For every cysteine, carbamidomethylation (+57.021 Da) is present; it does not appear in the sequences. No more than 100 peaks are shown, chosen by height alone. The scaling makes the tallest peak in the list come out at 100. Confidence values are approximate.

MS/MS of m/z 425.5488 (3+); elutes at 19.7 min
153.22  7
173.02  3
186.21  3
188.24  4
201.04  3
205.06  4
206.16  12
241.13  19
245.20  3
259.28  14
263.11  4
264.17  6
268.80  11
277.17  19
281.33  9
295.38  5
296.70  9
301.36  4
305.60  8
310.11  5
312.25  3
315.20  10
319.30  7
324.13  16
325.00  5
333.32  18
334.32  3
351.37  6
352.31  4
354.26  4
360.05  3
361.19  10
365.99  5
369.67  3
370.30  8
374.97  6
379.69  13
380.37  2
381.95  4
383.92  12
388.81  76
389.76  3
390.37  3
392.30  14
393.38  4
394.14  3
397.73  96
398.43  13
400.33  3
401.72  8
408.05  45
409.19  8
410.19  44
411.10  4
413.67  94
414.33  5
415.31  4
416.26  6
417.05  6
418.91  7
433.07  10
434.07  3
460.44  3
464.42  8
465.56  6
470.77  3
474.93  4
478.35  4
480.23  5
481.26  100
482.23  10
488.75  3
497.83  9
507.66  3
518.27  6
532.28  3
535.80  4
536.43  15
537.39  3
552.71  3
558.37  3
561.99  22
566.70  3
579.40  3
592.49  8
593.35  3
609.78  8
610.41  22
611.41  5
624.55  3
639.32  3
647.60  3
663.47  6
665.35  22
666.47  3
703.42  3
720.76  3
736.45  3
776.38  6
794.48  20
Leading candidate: LHGLDEEAEQK(+6.02) 0.99
PTMs: a heavy SILAC label on K11 | Chemical formula: C47[13C]6H85N15O21 | Calculated monoisotopic mass: 1273.6246 Da | Precursor error: -0.0 ppm | Share of listed intensity explained: 48% | Protein: DNA replication licensing factor MCM4 (Mcm4, P49717) | Residues: 428-438 | Species: Mus musculus
Marked peaks:
153.22 y1
281.33 y2
410.19 y3
481.26 y4
610.41 y5
305.60 y5 2+
370.30 y6 2+
536.43 b5
268.80 b5 2+
665.35 b6
333.32 b6 2+
794.48 b7
397.73 b7 2+
497.83 b9 2+
561.99 b10 2+
392.30 y3-H2O
388.81 b7-H2O 2+
393.38 y3-H2O M+1
411.10 y3 M+1
482.23 y4 M+1
537.39 b5 M+1
611.41 y5 M+1
666.47 b6 M+1

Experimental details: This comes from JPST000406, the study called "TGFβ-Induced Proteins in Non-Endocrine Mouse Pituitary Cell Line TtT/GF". Organism of origin: Mus musculus. Recorded for this sample: strain: TtT/GF; material: cultured cells; silac mix: vehicle (light) and SB431542 TGFβ receptor I inhibitor (heavy); fraction: fraction 3. The protease used was trypsin. What were the spectra measured on? LTQ Orbitrap. Fragment m/z values are accurate only to about 0.5.